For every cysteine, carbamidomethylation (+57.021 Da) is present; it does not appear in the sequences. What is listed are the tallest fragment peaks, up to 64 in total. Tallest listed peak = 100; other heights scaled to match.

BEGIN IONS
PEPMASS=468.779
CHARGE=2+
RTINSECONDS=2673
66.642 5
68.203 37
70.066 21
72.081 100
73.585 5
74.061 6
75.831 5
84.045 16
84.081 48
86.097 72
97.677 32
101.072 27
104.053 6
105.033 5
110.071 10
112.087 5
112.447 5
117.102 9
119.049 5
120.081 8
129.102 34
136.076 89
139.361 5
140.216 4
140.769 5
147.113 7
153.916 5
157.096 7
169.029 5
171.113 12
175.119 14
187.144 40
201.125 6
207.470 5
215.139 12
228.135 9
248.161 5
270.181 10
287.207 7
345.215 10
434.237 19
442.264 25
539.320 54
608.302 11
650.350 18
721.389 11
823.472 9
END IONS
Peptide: LGVQPPPTK 0.99
Formula: C43H73N11O12; Theoretical neutral mass: 935.5440 Da; Share of listed intensity explained: 55%; Order not fixed by the main ion series: none
Peak assignments:
70.066: P immonium
72.081: V immonium
74.061: T immonium
84.045: Q-NH3 immonium
84.081: K-NH3 immonium
86.097: L/I immonium
101.072: Q immonium
129.102: y1-H2O
147.113: y1
171.113: b2
248.161: y2
270.181: b3
345.215: y3
442.264: y4
539.320: y5
650.350: y6-NH3
823.472: y8

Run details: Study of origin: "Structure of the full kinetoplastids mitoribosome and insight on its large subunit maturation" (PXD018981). Species in the dataset: Leishmania tarentolae and Trypanosoma cruzi cruzi. Proteolytic enzyme: trypsin. Peptides were fragmented with HCD and the spectra were recorded on Q Exactive.